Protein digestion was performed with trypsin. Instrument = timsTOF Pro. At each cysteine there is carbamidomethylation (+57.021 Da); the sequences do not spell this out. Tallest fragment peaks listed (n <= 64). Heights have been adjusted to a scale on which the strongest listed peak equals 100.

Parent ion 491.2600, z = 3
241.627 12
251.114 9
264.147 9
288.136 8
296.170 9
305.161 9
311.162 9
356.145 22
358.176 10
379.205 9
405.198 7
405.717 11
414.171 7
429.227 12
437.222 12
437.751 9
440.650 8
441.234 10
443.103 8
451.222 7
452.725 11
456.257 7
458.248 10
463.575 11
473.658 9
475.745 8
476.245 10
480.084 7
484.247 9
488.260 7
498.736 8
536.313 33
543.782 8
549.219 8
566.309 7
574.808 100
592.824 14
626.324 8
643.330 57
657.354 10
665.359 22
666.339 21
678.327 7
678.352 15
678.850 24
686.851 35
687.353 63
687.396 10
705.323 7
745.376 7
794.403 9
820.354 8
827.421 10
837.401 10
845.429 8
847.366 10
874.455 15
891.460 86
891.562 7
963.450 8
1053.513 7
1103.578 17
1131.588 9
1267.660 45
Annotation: 536.31 y4, 665.36 y5, 794.40 y6, 891.46 y7, 574.81 y9++, 643.33 y10++, 429.23 y10+++, 686.85 y11++, 305.16 y2-NH3, 437.22 y7-H2O++, 1131.59 y9-NH3, 1267.66 y10-H2O, 678.33 y11-NH3++, 296.17 a3, 356.15 internal-PEE, 484.25 internal-TRPE
Candidates, best first:
  VSHTRPEEITFR | almost certain, 99%
Molecular formula: C64H102N20O20; Explained intensity: 48%; Backbone bonds with an ion: 7 of 11; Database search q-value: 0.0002